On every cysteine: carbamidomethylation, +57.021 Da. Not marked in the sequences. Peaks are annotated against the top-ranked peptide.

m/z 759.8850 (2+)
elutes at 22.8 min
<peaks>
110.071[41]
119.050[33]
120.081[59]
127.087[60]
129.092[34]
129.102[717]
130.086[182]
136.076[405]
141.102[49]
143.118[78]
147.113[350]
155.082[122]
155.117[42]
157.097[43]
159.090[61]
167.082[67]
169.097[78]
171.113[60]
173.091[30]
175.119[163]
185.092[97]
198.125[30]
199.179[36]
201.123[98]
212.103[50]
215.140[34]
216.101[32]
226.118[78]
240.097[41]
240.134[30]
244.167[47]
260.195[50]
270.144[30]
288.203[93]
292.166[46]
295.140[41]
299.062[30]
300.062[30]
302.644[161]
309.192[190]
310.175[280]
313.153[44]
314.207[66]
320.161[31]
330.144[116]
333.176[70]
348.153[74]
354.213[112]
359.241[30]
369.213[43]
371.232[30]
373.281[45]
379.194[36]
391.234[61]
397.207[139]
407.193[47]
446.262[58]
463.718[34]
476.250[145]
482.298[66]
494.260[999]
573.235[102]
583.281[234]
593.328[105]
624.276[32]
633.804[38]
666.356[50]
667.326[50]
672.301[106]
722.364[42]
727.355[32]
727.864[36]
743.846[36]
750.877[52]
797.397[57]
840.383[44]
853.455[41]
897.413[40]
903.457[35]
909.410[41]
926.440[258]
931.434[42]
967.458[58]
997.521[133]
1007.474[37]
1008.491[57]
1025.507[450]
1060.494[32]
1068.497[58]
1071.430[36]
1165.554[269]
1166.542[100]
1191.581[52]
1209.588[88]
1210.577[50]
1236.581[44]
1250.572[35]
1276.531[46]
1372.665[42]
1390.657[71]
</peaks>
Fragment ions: 147.113 = y1, 310.175 = y2, 397.207 = y3, 494.260 = y4, 593.328 = y5, 722.364 = y6, 967.458 = y8, 1068.497 = y9, 1165.554 = y10, 583.281 = y10^2, 1236.581 = y11, 667.326 = y12^2, 1390.657 = y13, 354.213 = b4, 666.356 = b7, 797.397 = b8, 926.440 = b9, 463.718 = b9^2, 1025.507 = b10, 1209.588 = b12, 1372.665 = b13, 129.102 = y1-H2O, 130.086 = y1-NH3, 292.166 = y2-H2O, 379.194 = y3-H2O, 476.250 = y4-H2O, 169.097 = b2-NH3, 909.410 = b9-NH3, 1191.581 = b12-H2O, 750.877 = precursor-H2O^2, 127.087 = GP-CO internal, 155.082 = GP internal, 157.097 = PS-CO internal, 167.082 = PS-H2O internal, 185.092 = PS internal, 226.118 = GPA internal, 270.144 = APT internal, 295.140 = PTN-H2O internal, 313.153 = PTN internal, 330.144 = PSY-H2O internal, 348.153 = PSY internal, 573.235 = PTNME internal, 672.301 = PTNMEV internal, 136.076 = immonium Y
Putative peptide: KGPAPTNMEVPSYK
Assignment confidence: almost certain
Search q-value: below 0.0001 | Protein: Ubiquinol cytochrome c reductase Rieske (EmuJ_000421550, A0A068Y3Z5) | Residues: 248-261 | Organism: Echinococcus multilocularis | Observed mass: 1517.755 Da

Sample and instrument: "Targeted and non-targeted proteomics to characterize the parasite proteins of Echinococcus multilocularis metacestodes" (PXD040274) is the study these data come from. Source species: Echinococcus multilocularis. Conditions of this sample: material: metacestode vesicle tissue; method: nanoLC C18, Q Exactive, data-dependent label-free. Proteins were proteolysed with trypsin. Fragmentation by HCD.